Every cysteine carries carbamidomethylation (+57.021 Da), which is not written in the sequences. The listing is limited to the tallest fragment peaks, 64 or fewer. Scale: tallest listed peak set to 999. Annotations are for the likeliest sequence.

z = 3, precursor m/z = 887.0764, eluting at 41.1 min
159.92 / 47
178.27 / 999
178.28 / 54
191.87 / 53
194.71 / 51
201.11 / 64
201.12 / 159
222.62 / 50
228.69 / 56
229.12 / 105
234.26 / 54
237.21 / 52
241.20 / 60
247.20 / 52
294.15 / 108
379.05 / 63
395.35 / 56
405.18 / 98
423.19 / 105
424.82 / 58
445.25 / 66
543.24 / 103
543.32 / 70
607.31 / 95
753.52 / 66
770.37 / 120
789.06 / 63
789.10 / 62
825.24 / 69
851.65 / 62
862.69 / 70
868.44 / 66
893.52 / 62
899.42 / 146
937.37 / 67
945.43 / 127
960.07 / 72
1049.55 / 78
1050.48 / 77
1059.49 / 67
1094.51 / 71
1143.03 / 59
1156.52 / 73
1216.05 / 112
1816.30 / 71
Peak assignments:
294.15  y(2)
423.19  y(3)
607.31  y(5)
1156.52  y(9)
1094.51  y(18)++
1216.05  y(20)++
229.12  b(2)
543.24  b(5)
770.37  b(7)
899.42  b(8)
945.43  b(16)++
405.18  y(3)-H2O
1050.48  y(17)-NH3++
1143.03  y(19)-NH3++
201.12  a(2)
Top candidate: DLENAQVEM(ox)KSLEEQEYAIEM(ox)K
Certainty: 90%
Not ruled out: none close
Mods: oxidation on M9 and oxidation on M21; Formula: C111H179N27O44S2; Error: +1.2 ppm; Cleavages seen: 10 of 21; From protein: Structural maintenance of chromosomes protein 1 (SMC1, P32908); Residues: 852-873; Residues whose order the peaks leave open: D1-L2, E3-N4, Q6-V7, M9-E13, E14-E16, A18-I19, M21-K22

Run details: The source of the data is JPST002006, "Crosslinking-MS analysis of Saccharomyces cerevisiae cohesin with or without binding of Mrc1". Taxonomy: Saccharomyces cerevisiae. Crosslinking mass spectrometry of purified Saccharomyces cerevisiae cohesin mixed with the replication fork factors Tof1-Csm3 and Chl1, with or without Mrc1, was used to map direct protein contacts between replisome components and cohesin. Crosslinked peptides were enriched by size exclusion chromatography fractionation before LC-MS. Recorded for this sample: material: purified proteins (cohesin, Tof1-Csm3, Chl1); treatment: with Mrc1; extract: size exclusion chromatography crosslink enrichment; fraction: SEC fraction 7. Proteins were subjected to digestion with trypsin. Note that the instrument was Orbitrap Fusion Lumos.